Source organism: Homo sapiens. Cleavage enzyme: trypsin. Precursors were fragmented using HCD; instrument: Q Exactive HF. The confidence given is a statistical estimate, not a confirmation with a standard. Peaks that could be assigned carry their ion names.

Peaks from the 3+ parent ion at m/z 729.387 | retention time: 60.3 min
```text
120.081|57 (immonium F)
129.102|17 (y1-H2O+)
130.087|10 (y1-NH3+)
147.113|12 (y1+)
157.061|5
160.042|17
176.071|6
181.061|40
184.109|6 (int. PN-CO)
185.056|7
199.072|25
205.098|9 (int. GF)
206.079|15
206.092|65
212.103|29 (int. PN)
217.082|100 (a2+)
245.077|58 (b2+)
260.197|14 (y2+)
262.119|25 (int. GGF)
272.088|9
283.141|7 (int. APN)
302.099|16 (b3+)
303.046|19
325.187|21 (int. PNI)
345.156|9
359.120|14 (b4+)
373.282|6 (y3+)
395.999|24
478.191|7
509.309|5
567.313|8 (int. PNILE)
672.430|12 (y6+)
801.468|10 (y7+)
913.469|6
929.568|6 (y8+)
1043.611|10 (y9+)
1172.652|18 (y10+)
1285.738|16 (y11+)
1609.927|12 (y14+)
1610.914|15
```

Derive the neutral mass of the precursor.
Taking the proton mass 1.00728 off the m/z and then multiplying by 3 gives 2185.139 Da.

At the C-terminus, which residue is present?
K (lysine).

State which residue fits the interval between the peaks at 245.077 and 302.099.
The step is 57.022; glycine (G) has residue mass 57.021 and matches it.

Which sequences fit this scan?
1. DEGGFAPNILENKEGLELLK	0.99

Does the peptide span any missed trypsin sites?
The enzyme failed to cut after K13, giving a count of 1.

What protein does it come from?
Alpha-enolase (ENO1, P06733), residues 209 to 228.